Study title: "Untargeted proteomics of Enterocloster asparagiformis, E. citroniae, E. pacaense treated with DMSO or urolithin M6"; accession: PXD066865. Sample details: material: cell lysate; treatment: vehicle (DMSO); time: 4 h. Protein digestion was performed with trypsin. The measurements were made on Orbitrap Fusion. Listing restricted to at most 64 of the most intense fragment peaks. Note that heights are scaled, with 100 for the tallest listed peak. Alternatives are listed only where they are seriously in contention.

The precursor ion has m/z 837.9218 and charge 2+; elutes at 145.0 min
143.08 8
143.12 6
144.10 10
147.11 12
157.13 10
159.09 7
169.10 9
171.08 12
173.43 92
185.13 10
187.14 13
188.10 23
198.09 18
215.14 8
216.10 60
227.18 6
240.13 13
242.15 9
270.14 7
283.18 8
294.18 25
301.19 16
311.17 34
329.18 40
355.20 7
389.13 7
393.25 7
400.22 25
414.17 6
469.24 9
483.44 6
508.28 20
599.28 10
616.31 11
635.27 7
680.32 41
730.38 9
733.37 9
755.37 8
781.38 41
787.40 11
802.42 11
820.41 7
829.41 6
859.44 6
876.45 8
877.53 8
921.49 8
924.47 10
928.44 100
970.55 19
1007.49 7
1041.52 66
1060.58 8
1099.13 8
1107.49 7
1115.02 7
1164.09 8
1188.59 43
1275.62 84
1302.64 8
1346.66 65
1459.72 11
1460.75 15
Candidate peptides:
#1 NTLASFLFTGDDVFK (confidence 0.99)
Modified residues: none; Formula: C78H115N17O24; Precursor error: -0.6 ppm; Share of listed intensity explained: 66%; Cleavages seen: 12 of 14; Neutral mass: 1673.829 Da; Order taken from the database: N1-T2, G10-D11
Peak identities: y1 (147.11); int LA-28 (157.13); int LA (185.13); int TL-28 (187.14); a2 (188.10); b2-18 (198.09); int TL (215.14); b2 (216.10); y2 (294.18); a3 (301.19); b3-18 (311.17); b3 (329.18); int TGDD (389.13); y3 (393.25); b4 (400.22); b5-18 (469.24); y4 (508.28); b6-18 (616.31); y6 (680.32); y13(2+) (730.38); y7 (781.38); precursor-17(2+) (829.41); y8 (928.44); y9 (1041.52); y10 (1188.59); y11 (1275.62); y12 (1346.66)